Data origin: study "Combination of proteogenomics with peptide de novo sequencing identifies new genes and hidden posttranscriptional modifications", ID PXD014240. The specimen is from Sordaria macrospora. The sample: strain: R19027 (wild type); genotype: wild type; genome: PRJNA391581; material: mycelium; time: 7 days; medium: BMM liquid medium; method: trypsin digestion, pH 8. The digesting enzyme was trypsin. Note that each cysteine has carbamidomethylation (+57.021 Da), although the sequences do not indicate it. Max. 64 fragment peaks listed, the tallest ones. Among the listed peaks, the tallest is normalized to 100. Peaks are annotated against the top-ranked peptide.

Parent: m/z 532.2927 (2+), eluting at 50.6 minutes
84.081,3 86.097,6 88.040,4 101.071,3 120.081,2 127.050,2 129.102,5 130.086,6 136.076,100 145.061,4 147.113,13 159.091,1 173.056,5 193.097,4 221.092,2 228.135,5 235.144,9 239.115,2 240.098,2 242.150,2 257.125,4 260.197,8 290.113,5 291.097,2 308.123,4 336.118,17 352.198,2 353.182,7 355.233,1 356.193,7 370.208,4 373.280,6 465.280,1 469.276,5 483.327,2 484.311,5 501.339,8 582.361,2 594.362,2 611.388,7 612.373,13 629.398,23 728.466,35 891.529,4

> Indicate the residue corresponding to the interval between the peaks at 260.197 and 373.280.
Subtraction gives 113.083, which matches the residue mass of leucine or isoleucine (L/I) (113.084).

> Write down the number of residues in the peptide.
The peptide has 9 residues.

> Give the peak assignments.
y1 +K 147.113, y2 +L 260.197, y3 +L 373.280, y4 +Q 501.339, y5 +Q 629.398, y6 +V 728.466, y7 +Y 891.529, b2 +DG 173.056, b3 +Y 336.118, y1-H2O 129.102, y1-NH3 130.086, y4-H2O 483.327, y4-NH3 484.311, y5-NH3 612.373, a1 88.040, a2 145.061, a3 308.123, internal GY-CO 193.097, internal GY 221.092, internal VQ 228.135, internal QL 242.150, internal QQ 257.125, internal QLL 355.233, internal VQQ 356.193, internal QQL 370.208, internal VQQL 469.276, imm. K-NH3 84.081, imm. L/I 86.097, imm. Q 101.071, imm. Y 136.076

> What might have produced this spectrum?
DGYVQQLLK
Confidence: near certain, 99%
Other candidates: none

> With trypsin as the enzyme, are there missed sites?
It has none.

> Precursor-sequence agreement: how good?
Theoretical m/z = 532.2928, thus error = -0.1 ppm.

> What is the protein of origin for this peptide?
Nucleoporin NUP188 (SMACR_02230, A0A8S8ZMT2), residues 52 to 60.

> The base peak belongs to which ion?
m/z 136.076 represents imm. Y, namely the immonium ion of tyrosine.